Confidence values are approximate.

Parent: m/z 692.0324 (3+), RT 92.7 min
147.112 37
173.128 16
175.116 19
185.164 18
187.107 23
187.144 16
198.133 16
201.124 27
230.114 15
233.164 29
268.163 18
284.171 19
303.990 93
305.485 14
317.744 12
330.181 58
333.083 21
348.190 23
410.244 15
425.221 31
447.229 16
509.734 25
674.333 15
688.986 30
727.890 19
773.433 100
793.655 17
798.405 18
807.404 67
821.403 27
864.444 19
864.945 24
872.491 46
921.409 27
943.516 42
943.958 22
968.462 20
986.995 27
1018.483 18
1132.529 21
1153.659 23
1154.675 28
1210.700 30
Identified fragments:
| m/z | ion |
|---|---|
| 147.112 | y(1) |
| 173.128 | a(2) |
| 201.124 | b(2) |
| 268.163 | internal GPL |
| 284.171 | y(2) |
| 330.181 | b(3)-H2O |
| 333.083 | internal C[Carbamidomethyl]GD |
| 348.190 | b(3) |
| 447.229 | y(3) |
| 773.433 | y(7) |
| 798.405 | y(16)-H2O(2+) |
| 807.404 | y(16)(2+) |
| 872.491 | y(8) |
| 921.409 | b(9) |
| 1018.483 | b(10) |
| 1153.659 | y(11) |
| 1210.700 | y(12) |
Call: VTFLC[Carbamidomethyl]GDAGPLAVGAVVYHK
Estimated confidence: 0.99
Calculated monoisotopic mass: 2073.0717 Da; Error: +1.8 ppm; Backbone bonds with an ion: 11 of 19; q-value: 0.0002; Source protein: LanC-like protein 2 (LANCL2, A0AAF6DMH4); Taxon: Bos taurus; Stretches of unproven order: V1-T2, C5-A8, L11-A12, G14-V17

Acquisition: The sample is from Bos taurus. Experimental condition: material: hypothalamic arcuate nucleus. Proteins were cut into peptides with trypsin. Spectra were recorded on Q Exactive HF using HCD fragmentation.